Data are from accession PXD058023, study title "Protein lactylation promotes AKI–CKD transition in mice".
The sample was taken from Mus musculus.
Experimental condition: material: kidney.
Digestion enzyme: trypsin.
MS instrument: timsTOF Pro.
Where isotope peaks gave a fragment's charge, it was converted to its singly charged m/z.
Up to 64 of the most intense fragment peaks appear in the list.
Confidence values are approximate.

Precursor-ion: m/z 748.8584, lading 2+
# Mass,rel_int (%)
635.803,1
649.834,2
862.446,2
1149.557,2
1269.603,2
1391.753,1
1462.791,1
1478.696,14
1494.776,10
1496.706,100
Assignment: EAFHKQMMGGFK(hib)
Confidence: very low, 20%
Not ruled out: EAFHK(hib)QMMGGFK, very low, 15%
Same sequence; the site is what is uncertain.
Marked peaks, assuming the first:
1149.557 → y9
1496.706 → prec